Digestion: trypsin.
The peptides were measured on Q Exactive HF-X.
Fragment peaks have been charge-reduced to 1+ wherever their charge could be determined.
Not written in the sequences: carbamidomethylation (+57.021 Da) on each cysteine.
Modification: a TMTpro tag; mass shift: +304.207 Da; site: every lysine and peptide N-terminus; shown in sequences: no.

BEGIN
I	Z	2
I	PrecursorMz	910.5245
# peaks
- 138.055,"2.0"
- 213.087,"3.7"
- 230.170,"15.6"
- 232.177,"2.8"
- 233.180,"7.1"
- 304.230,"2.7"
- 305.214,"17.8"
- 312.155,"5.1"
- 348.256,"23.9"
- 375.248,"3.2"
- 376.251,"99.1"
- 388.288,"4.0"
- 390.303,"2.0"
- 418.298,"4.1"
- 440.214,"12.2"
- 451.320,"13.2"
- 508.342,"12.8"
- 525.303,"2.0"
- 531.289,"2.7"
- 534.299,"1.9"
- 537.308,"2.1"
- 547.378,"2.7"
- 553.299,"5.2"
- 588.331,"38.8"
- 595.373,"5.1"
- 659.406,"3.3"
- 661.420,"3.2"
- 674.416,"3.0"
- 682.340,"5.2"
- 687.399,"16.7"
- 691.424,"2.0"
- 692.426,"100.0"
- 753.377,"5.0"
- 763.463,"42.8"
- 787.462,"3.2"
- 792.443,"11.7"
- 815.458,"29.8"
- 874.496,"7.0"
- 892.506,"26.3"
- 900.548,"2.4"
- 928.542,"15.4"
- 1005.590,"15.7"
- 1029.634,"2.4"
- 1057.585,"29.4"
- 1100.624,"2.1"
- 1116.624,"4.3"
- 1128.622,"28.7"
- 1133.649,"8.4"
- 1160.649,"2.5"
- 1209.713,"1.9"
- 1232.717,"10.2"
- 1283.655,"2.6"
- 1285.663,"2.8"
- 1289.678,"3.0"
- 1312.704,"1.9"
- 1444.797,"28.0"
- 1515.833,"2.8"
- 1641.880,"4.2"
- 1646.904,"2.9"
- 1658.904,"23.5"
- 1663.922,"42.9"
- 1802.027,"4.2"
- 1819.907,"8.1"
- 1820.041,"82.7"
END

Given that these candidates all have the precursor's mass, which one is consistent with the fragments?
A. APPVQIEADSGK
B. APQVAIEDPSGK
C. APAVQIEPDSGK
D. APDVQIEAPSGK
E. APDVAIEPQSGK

It's D: APDVQIEAPSGK. Totals of matched b and y ions: 6 for A, 9 for B, 7 for C, 18 for D and 10 for E.

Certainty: 99%
Fragment annotation: 692.426 y4, 376.251 b1, 1820.041 precursor, 763.463 y5, 588.331 b3, 815.458 b5, 1057.585 b7, 1128.622 b8, 1444.797 y11, 892.506 y6, 348.256 a1, 305.214 whole tag, 687.399 b4, 1005.590 y7, 928.542 b6, 451.320 y1, 508.342 y2, 440.214 internal-PDVQ, 1232.717 y9, 1133.649 y8, 874.496 y6-H2O, 682.340 internal-PDVQIE, 553.299 internal-PDVQI, 595.373 y3, 312.155 internal-PDV, 1116.624 y8-NH3, 213.087 internal-PD, 659.406 a4, 787.462 a5, 674.416 y4-H2O, 900.548 a6, 1100.624 a8, 1312.704 b10